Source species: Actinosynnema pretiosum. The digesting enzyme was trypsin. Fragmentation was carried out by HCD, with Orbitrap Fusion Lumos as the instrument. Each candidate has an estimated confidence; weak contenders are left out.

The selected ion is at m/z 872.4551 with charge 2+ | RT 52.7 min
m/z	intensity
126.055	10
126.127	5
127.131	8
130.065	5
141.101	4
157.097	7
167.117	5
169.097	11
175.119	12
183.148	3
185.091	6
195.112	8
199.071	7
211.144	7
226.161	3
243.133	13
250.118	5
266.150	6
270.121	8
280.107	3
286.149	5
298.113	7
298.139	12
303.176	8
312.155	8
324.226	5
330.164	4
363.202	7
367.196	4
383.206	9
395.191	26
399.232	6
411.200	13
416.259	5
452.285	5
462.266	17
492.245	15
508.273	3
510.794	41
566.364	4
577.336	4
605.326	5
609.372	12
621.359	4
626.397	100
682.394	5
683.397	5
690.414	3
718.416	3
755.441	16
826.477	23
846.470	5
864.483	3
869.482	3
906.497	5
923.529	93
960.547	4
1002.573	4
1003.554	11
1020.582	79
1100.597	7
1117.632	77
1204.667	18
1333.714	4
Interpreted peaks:
175.12  y1
303.18  y2
416.26  y3
626.40  y5
755.44  y6
826.48  y7
923.53  y8
462.27  y8 2+
1020.58  y9
510.79  y9 2+
1117.63  y10
1204.67  y11
1333.71  y12
411.20  b3
286.15  y2-NH3
399.23  y3-NH3
609.37  y5-NH3
906.50  y8-NH3
1002.57  y9-H2O
1003.55  y9-NH3
1100.60  y10-NH3
280.11  b2-H2O
270.12  a2
383.21  a3
141.10  int(PA-CO)
157.10  int(SP-CO)
167.12  int(PP-CO)
169.10  int(PA)
183.15  int(PL-CO)
185.09  int(SP)
195.11  int(PP)
211.14  int(PL)
243.13  int(IE)
266.15  int(PPA)
298.14  int(PAE)
312.16  int(IES-H2O)
324.23  int(PLL)
330.16  int(IES)
363.20  int(PPPA)
395.19  int(PPAE)
452.29  int(PLLQ)
492.25  int(PPPAE)
508.27  int(PAEPL)
605.33  int(PPAEPL)
621.36  int(PAEPLL)
Hits: {"[Gln->pyro-Glu]-QWIESPPPAEPLLQR": 0.99}
Modifications: cyclisation to pyroglutamate on the N-terminus | Precursor error: -2.0 ppm | Matched intensity: 89% | Protein match: biotin carboxylase (KCV87_34620, A0AA45R489) | Species: Actinosynnema pretiosum | Residues whose order the peaks leave open: Q1-I3, P11-L12